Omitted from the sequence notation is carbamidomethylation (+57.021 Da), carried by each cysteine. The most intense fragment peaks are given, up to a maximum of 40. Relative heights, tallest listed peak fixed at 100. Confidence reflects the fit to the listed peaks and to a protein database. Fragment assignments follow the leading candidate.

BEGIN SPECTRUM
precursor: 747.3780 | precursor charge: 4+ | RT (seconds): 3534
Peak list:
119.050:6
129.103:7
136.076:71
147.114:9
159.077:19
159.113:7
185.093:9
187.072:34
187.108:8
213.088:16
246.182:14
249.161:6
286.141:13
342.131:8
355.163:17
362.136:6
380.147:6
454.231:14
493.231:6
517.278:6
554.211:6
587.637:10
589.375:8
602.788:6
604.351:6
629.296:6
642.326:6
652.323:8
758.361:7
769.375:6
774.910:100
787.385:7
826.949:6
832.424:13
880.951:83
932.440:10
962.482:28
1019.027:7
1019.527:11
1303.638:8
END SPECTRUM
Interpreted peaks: [(147.114, "y1"), (246.182, "y2"), (589.375, "y5"), (604.351, "y10^2"), (774.910, "y13^2"), (832.424, "y14^2"), (880.951, "y15^2"), (587.637, "y15^3"), (962.482, "y16^2"), (1019.027, "y17^2"), (187.072, "b2"), (286.141, "b3"), (787.385, "b8"), (129.103, "y1-18"), (355.163, "b4-18"), (454.231, "b5-18"), (769.375, "b8-18"), (932.440, "b9-18"), (159.077, "a2"), (159.113, "internal VS-28"), (185.093, "internal PD-28"), (187.108, "internal VS"), (213.088, "internal PD"), (342.131, "internal DPE"), (362.136, "internal DTY-18"), (380.147, "internal DTY"), (493.231, "internal DTYL"), (554.211, "internal PDPED"), (136.076, "immonium Y"), (1019.527, "y17^2 isotope")]
Hits:
#1 DAVSVVDTYLYPDPEDVFSREPFVVK (fairly confident, 90%)
Mods: none; Chemical formula: C138H204N30O44; Calculated monoisotopic mass: 2985.4648 Da; Bonds covered: 12 of 25; Source protein: Deoxyribonuclease-1-like 2 (DNASE1L2, Q92874); Position in protein: 108-133; Organism: Homo sapiens; Neutral mass: 2985.483 Da; Stretches of unproven order: D1-A2, S4-T8, P14-D16, V17-E21, P22-V24

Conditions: Sample from Homo sapiens. Digestion: trypsin. Spectra were acquired by HCD fragmentation.